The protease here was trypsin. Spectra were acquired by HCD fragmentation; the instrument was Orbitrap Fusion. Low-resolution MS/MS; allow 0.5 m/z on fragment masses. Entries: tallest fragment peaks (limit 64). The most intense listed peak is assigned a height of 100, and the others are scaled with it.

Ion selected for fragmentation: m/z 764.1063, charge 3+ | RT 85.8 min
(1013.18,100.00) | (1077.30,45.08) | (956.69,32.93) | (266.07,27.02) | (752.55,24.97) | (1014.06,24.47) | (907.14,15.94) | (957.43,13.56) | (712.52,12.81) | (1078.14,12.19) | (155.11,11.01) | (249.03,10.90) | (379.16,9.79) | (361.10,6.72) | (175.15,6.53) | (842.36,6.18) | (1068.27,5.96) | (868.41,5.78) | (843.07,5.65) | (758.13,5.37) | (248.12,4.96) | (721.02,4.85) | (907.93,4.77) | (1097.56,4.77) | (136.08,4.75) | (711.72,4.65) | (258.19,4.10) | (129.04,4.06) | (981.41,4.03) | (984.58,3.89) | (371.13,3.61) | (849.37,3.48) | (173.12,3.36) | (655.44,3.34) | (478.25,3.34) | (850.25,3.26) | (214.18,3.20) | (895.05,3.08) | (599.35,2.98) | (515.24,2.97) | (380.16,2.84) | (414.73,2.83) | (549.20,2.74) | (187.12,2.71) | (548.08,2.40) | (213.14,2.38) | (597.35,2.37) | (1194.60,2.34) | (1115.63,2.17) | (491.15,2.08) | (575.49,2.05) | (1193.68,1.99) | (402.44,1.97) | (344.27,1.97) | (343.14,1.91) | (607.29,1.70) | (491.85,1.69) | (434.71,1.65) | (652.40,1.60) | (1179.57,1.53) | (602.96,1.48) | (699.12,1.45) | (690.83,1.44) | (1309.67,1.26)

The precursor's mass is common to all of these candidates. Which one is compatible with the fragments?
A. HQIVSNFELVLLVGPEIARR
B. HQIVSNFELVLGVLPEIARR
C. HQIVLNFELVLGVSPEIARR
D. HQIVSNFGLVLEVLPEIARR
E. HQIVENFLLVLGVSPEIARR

E, peptide HQIVENFLLVLGVSPEIARR.

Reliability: 99%
Assignments: 1013.18 -> y18++ | 1077.30 -> y19++ | 956.69 -> y17++ | 266.07 -> b2+ | 907.14 -> y16++ | 249.03 -> b2-NH3+ | 379.16 -> b3+ | 175.15 -> y1+ | 842.36 -> y15++ | 868.41 -> b7+ | 248.12 -> b2-H2O+ | 1097.56 -> y10+ | 258.19 -> y4++ | 981.41 -> b8+ | 984.58 -> y9+ | 655.44 -> y12++ | 478.25 -> b4+ | 515.24 -> y4+ | 380.16 -> b3+ isotope | 414.73 -> y7++ | 549.20 -> y10++ | 597.35 -> b10++ | 1193.68 -> b10+ | 607.29 -> b5+ | 1309.67 -> y12+